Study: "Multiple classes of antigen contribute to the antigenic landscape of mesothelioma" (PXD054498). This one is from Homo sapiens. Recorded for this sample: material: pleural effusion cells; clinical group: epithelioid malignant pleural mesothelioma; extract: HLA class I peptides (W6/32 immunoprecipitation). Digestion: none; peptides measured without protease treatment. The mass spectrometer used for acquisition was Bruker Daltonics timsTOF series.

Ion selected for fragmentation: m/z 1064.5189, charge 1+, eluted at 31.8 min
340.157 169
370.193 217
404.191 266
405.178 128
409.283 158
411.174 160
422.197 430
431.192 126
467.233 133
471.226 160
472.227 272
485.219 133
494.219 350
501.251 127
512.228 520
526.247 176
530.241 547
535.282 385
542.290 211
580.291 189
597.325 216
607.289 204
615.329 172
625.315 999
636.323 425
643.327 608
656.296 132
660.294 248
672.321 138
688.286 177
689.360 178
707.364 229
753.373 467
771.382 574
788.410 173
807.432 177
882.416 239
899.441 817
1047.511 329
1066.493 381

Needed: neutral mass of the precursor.
Neutral mass: 1063.512 Da; formula: (m/z − 1.00728) × 1.

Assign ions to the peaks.
y3 (422.197); y4 (535.282); y5 (636.323); y6 (707.364); b5 (530.241); b6 (643.327); b7 (771.382); b8 (899.441); y3-H2O (404.191); y6-H2O (689.360); y7-H2O (788.410); b5-H2O (512.228); b6-H2O (625.315); b7-H2O (753.373); b8-NH3 (882.416); a6 (615.329)

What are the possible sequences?
EEVATLQQF (0.99)